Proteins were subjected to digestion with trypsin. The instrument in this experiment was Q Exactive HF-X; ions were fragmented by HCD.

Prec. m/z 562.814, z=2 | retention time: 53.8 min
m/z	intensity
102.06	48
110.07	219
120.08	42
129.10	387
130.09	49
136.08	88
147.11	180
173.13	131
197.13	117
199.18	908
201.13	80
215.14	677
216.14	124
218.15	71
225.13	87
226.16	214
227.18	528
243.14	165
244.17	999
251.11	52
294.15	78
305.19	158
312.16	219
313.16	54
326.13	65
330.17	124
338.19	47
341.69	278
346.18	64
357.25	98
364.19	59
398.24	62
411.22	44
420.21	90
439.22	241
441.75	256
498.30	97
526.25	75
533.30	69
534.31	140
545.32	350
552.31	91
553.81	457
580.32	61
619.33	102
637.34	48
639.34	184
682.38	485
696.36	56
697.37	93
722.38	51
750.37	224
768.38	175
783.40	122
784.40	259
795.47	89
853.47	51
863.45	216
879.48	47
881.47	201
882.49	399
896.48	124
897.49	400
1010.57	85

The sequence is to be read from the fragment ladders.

For precursor m/z 562.814 and charge 2+: neutral mass 1123.613 Da.

y ions: C-terminus first, starting mass water plus a proton (19.018):
y1 147.11: +128.09 = K
y2 244.17: +97.06 = P
y3 357.25: +113.08 = L/I
y5 545.32: +188.07 = a gap (could be G + M, or S + T, in either order)
y6 682.38: +137.06 = H
y7 795.47: +113.09 = L/I
y8 882.49: +87.02 = S
From the last y ion up to MH+: 242.13 = a gap (could be E + L/I, or K + N, in either order)

b series | from N-terminus | start H+ (1.007):
b2 243.14: +242.13 = a gap (could be E + L/I, or K + N, in either order)
b3 330.17: +87.03 = S
b5 580.32: +250.15 = a gap (could be H + L/I, in either order)
b6 637.34: +57.02 = G
b7 768.38: +131.04 = M
b8 881.47: +113.09 = L/I
Whole peptide (MH+, less water) minus the last b ion: 225.14 = a gap (could be K + P, in either order)

These steps get as far as <gap 242.13>SLHGMLPK, leaving the gaps open. L stands for leucine or isoleucine, which have the same mass.

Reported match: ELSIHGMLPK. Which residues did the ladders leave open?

Gap 242.13 -> EL (242.127)
Peptide mass: 1123.606 Da (calculated).

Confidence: very strong
Assigned peaks: 102.06 (a1+) | 110.07 (H immonium) | 129.10 (y1-H2O+) | 130.09 (y1-NH3+) | 147.11 (y1+) | 173.13 (int. LS-CO) | 201.13 (int. LS) | 215.14 (a2+) | 225.13 (b2-H2O+) | 226.16 (y2-H2O+) | 243.14 (b2+) | 244.17 (y2+) | 312.16 (b3-H2O+) | 326.13 (int. HGM) | 330.17 (b3+) | 338.19 (int. SIH) | 341.69 (y6++) | 357.25 (y3+) | 398.24 (y7++) | 439.22 (int. IHGM) | 441.75 (y8++) | 498.30 (y9++) | 545.32 (y5+) | 553.81 (parent-H2O++) | 580.32 (b5+) | 619.33 (b6-H2O+) | 637.34 (b6+) | 682.38 (y6+) | 750.37 (b7-H2O+) | 768.38 (b7+) | 795.47 (y7+) | 853.47 (a8+) | 863.45 (b8-H2O+) | 881.47 (b8+) | 882.49 (y8+)